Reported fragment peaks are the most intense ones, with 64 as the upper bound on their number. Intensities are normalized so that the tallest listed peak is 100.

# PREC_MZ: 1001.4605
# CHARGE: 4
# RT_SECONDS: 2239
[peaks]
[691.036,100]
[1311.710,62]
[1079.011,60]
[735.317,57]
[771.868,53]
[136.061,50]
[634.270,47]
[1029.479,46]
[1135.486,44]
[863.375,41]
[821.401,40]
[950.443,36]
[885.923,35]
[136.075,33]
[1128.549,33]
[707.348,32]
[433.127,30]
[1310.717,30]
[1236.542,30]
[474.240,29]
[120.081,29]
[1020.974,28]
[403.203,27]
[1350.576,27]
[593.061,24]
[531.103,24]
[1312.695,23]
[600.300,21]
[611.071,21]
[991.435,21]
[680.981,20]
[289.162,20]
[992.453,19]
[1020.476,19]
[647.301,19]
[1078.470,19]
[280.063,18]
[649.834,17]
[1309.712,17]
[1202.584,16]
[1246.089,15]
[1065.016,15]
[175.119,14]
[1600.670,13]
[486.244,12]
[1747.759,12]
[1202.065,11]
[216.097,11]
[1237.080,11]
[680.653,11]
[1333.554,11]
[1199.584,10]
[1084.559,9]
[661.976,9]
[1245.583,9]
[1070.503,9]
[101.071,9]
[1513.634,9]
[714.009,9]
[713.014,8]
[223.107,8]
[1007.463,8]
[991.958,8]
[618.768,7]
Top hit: FPQHHPQVIDVDEVEETGVVFSYNTGSQQTC[+57.0215]ANNR [99%]
Modifications: carbamidomethylation on C31
Formula: C171H256N50O60S
Theoretical neutral mass: 4001.8239 Da
Share of listed intensity explained: 65%
Identified fragments: 101.071 = Imm-Q, 120.081 = Imm-F, 136.075 = Imm-Y, 175.119 = y1+, 216.097 = internal NT, 289.162 = y2+, 403.203 = y3+, 474.240 = y4+, 486.244 = b8++, 600.300 = b10++, 618.768 = y11++, 634.270 = y5+, 647.301 = b5+, 649.834 = b11++, 707.348 = b12++, 735.317 = y6+, 771.868 = b13++, 821.401 = b14++, 863.375 = y7+, 885.923 = b15++, 950.443 = b16++, 991.435 = y8+, 991.958 = b17-H2O++, 992.453 = b17-NH3++, 1020.476 = b18-H2O++, 1020.974 = b18-NH3++, 1029.479 = b18++, 1070.503 = b19-NH3++, 1078.470 = y9+, 1079.011 = b19++, 1084.559 = b9+, 1128.549 = b20++, 1135.486 = y10+, 1199.584 = b10+, 1236.542 = y11+, 1237.080 = b22-NH3++, 1333.554 = y12-NH3+, 1350.576 = y12+, 1513.634 = y13+, 1600.670 = y14+

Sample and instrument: Proteolysis was carried out with trypsin. Instrument | Q Exactive.